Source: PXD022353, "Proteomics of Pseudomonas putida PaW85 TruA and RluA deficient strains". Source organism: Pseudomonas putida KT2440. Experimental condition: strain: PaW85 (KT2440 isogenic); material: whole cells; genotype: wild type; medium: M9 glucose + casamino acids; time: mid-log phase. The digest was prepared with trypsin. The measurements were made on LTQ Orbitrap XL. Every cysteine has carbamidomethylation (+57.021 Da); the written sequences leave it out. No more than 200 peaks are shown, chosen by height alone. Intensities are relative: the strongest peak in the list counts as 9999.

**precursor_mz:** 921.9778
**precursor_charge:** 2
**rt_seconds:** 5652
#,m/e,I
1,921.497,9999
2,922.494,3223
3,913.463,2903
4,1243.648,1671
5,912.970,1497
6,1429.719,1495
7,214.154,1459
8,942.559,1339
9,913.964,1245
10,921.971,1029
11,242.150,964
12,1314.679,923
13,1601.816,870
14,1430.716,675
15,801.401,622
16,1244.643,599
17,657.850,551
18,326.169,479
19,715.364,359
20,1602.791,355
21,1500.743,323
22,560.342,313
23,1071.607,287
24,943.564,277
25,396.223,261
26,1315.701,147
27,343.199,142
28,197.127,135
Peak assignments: 214.15 a2, 242.15 b2, 326.17 b3-NH3, 343.20 b3, 396.22 b4-H2O, 560.34 y5, 657.85 y13++, 715.36 y14++, 801.40 y16++, 912.97 p-H2O++, 913.46 p-NH3++, 913.96 p-NH3++ 13C, 921.97 p++, 942.56 y9, 943.56 y9 13C, 1071.61 y10, 1243.65 y12, 1244.64 y12 13C, 1314.68 y13, 1429.72 y14, 1430.72 y14 13C, 1500.74 y15, 1601.82 y16
Sequences that fit:
1. QITAN(deam)AGDEPSVVADKVK - 0.90
Modifications: deamidation on N5
Matched intensity: 59%
Cleavages seen: 8 of 17
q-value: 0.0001
Source protein: Chaperonin GroEL (groEL, Q88N55)
Location: 453-470
Species: Pseudomonas putida
Neutral mass: 1841.941 Da